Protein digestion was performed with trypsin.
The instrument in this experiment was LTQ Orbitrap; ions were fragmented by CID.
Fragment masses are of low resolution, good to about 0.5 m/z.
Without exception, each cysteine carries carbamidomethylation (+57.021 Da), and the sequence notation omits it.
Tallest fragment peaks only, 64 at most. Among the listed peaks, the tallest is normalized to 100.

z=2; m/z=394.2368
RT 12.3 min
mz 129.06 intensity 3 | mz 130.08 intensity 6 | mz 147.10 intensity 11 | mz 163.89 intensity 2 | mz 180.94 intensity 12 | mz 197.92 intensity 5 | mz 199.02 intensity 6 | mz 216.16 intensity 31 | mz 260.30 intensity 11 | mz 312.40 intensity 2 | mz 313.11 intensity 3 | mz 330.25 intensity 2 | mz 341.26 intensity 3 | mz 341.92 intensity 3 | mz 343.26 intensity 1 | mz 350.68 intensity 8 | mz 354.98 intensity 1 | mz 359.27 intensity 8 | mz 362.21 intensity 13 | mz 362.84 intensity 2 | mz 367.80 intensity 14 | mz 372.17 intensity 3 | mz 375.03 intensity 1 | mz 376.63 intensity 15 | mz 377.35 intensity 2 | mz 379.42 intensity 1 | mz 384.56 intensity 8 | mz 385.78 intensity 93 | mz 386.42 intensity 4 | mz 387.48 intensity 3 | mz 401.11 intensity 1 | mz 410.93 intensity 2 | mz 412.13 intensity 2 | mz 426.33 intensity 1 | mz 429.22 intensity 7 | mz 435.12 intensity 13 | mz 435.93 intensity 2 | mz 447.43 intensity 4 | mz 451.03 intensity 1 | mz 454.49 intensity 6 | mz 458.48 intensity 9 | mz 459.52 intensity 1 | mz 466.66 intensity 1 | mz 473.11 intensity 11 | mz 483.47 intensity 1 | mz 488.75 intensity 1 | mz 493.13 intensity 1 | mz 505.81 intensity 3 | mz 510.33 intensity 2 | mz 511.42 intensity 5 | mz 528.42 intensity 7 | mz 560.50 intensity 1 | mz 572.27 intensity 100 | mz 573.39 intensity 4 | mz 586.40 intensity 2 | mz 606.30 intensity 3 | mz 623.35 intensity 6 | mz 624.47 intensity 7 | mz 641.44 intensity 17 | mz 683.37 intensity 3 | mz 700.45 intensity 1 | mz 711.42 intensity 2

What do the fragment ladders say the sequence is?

A neutral mass of 786.459 Da follows from the precursor at m/z 394.2368 with charge 2+.

y ladder as read from the C-terminus, with water plus a proton (19.018) as the base:
y1 147.10: +128.08 = K/Q
y2 260.30: +113.20 = L/I
y3 359.27: +98.97 = V
y4 458.48: +99.21 = V
y5 572.27: +113.79 = N
Delta mass, final y ion to intact peptide (MH+): 215.20 = a gap, perhaps K/Q + S, or N + T

Here is the b series, read from the N-terminus and starting from a proton (1.007):
b2 216.16: +215.15 = a gap, perhaps K/Q + S, or N + T
b3 330.25: +114.09 = N
b4 429.22: +98.97 = V
b5 528.42: +99.20 = V
b6 641.44: +113.02 = L/I
End of the b ladder to MH+ - H2O: 128.02 = K/Q

These singly charged ions give only part of the sequence: <215.15>NVVL(K/Q). I and L are not distinguished.

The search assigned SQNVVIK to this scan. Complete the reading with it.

The gap of 215.15 is SQ, calculated 215.091.
The peptide's calculated mass is 786.460 Da.

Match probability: 99%
Identified fragments:
* 129.06 = y1-H2O
* 130.08 = y1-NH3
* 147.10 = y1
* 199.02 = b2-NH3
* 216.16 = b2
* 260.30 = y2
* 313.11 = b3-NH3
* 330.25 = b3
* 341.26 = y3-H2O
* 350.68 = y6++
* 359.27 = y3
* 429.22 = b4
* 458.48 = y4
* 459.52 = y4 13C
* 511.42 = b5-NH3
* 528.42 = b5
* 572.27 = y5
* 573.39 = y5 13C
* 623.35 = b6-H2O
* 624.47 = b6-NH3
* 641.44 = b6
* 683.37 = y6-NH3